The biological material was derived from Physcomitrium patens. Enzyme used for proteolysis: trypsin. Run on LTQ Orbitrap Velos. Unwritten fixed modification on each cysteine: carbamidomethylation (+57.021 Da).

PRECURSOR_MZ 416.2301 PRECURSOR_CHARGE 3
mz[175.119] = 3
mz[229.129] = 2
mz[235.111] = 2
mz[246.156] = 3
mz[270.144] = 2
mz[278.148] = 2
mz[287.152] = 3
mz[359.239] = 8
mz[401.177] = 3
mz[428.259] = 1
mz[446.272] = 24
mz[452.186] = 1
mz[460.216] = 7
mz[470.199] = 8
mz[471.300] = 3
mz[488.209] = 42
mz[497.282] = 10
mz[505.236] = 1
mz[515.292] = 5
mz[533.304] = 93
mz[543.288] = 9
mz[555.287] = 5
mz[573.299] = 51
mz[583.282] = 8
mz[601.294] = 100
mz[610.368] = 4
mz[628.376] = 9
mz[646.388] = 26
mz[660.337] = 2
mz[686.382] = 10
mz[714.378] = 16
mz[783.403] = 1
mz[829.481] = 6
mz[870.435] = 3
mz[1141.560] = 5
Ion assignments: 601.294 -> b5, 533.304 -> y5, 573.299 -> a5, 488.209 -> b4, 646.388 -> y6, 446.272 -> y4, 714.378 -> b6, 686.382 -> a6, 628.376 -> y6-H2O, 470.199 -> b4-H2O, 583.282 -> b5-H2O, 359.239 -> y3, 460.216 -> a4, 829.481 -> y8-NH3, 515.292 -> y5-H2O, 246.156 -> y2, 175.119 -> y1, 401.177 -> b3, 870.435 -> b8-H2O, 229.129 -> y2-NH3, 428.259 -> y4-H2O, 783.403 -> b7-H2O
Proposed peptides: {"ERDSILSSLAR": "firm, 99%"}
Mods: none
Chemical formula: C51H91N17O19
Calculated monoisotopic mass: 1245.6677 Da
Precursor error: +0.6 ppm
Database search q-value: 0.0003
Taxon: Physcomitrium patens
Observed mass: 1245.668 Da
Stretches of unproven order: E1-D3